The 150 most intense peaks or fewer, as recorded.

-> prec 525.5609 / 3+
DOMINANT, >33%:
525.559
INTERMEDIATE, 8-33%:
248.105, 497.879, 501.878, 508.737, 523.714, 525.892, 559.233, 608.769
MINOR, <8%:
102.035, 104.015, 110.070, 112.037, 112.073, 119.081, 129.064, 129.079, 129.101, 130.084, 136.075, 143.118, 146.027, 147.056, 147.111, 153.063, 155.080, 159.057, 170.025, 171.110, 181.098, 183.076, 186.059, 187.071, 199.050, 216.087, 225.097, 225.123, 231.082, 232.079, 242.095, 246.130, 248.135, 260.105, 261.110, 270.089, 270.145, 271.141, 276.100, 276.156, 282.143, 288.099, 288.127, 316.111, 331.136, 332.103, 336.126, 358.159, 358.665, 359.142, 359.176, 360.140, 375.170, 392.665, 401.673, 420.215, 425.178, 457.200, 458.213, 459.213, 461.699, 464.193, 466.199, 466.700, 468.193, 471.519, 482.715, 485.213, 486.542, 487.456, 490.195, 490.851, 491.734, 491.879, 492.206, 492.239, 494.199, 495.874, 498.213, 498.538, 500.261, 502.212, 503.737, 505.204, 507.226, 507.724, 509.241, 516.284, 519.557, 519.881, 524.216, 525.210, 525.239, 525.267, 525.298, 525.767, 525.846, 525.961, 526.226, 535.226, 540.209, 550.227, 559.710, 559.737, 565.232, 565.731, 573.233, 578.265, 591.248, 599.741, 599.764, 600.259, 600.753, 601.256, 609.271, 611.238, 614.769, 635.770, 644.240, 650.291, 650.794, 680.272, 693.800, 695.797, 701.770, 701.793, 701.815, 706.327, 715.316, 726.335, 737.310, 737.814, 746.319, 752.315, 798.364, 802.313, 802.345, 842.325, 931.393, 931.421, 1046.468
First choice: no reliable match
Neutral mass: 1573.661 Da

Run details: The protease used was trypsin. Method used for fragmentation: HCD.